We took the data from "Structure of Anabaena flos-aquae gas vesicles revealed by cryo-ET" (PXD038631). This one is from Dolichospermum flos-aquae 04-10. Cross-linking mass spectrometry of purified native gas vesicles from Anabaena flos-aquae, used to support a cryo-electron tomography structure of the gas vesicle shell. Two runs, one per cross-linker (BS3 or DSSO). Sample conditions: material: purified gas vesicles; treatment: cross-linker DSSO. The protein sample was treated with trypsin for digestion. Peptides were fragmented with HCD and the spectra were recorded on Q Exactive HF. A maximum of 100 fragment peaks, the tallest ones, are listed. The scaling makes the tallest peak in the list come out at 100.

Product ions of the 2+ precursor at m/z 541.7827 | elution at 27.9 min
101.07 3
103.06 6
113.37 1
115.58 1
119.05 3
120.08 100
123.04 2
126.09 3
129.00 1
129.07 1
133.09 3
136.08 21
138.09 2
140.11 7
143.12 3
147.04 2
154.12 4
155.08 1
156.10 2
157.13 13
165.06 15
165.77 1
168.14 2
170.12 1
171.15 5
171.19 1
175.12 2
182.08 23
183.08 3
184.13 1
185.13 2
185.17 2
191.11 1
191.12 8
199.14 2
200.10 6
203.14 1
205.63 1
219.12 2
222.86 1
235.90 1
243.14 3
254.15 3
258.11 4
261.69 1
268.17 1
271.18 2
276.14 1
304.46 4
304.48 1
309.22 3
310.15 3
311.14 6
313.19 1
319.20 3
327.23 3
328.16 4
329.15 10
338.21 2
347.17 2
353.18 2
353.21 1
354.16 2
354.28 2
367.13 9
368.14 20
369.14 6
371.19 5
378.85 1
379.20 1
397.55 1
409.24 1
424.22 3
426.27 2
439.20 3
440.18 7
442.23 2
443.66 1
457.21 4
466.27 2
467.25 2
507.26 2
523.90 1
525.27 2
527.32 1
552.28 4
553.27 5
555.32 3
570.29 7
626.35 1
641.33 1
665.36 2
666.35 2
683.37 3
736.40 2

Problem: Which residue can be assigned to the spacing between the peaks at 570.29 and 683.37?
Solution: The spacing comes out at 113.08. That corresponds to leucine or isoleucine (L/I), residue mass 113.08.

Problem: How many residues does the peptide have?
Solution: The peptide is 9 residues long.

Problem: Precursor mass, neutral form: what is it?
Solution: 1081.551 Da = 2 × (m/z − 1.00728).

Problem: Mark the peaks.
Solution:
y1: 182.08
y2: 329.15
y5: 626.35
b2: 200.10
b3: 328.16
b4: 457.21
b5: 570.29
b6: 683.37
b2-NH3: 183.08
b3-H2O: 310.15
b3-NH3: 311.14
b4-H2O: 439.20
b4-NH3: 440.18
b5-H2O: 552.28
b5-NH3: 553.27
b6-H2O: 665.36
b6-NH3: 666.35
b7-H2O: 736.40
a1: 101.07
internal-LA-CO: 157.13
internal-LA: 185.13
internal-AF-CO: 191.12
internal-AF: 219.12
internal-EL: 243.14
internal-QE: 258.11
internal-QEL-H2O: 353.18
internal-QEL: 371.19
internal-AQEL: 442.23
immonium F: 120.08
immonium Y: 136.08

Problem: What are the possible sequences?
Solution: QAQELLAFY
Confidence: near certain
Alternatives: n/a

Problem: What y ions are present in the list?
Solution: y1, y2 and y5.

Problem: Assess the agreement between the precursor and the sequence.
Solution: Against the calculated m/z of 541.7795, the error is +5.9 ppm.

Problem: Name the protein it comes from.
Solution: Gas vesicle protein GvpC (gvpC, A0ACC7S114), residues 110 to 118.